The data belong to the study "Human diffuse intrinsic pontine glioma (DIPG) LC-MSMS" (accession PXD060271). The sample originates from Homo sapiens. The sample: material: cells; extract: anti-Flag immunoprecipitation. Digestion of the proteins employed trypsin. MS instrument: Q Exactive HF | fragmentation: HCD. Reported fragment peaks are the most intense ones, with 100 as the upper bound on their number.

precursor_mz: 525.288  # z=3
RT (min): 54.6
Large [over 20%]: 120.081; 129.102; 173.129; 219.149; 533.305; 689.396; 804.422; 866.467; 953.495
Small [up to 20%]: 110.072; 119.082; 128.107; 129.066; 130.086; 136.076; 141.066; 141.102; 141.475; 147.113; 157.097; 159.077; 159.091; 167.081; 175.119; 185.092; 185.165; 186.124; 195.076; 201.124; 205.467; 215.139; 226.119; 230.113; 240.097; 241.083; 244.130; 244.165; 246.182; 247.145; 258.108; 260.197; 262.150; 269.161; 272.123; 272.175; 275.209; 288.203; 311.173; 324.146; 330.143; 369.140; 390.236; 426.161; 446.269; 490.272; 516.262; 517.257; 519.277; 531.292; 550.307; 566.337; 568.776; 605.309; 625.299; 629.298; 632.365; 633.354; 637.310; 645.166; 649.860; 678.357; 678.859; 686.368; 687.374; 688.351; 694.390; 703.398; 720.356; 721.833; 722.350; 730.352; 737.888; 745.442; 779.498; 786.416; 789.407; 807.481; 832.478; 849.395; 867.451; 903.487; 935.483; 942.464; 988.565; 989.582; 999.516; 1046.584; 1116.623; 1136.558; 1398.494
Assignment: VTQEQGVSLLEDKK
Probability correct: 0.99
Alternatives: none
Mods: none | Formula: C67H116N18O25 | Share of listed intensity explained: 20% | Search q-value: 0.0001 | Protein match: Unconventional myosin-IXb (MYO9B, Q13459) | Location: 1182-1195 | Observed mass: 1572.842 Da | Order not fixed by the main ion series: Q3-E4, G6-V7
Peak labels: 147.113 is y1 | 275.209 is y2 | 390.236 is y3 | 519.277 is y4 | 632.365 is y5 | 745.442 is y6 | 832.478 is y7 | 988.565 is y9 | 1116.623 is y10 | 687.374 is y12++ | 737.888 is y13++ | 201.124 is b2 | 129.102 is y1-H2O | 130.086 is y1-NH3 | 550.307 is y10-NH3++ | 678.357 is y12-H2O++ | 678.859 is y12-NH3++ | 311.173 is b3-H2O | 625.299 is b6-H2O | 173.129 is a2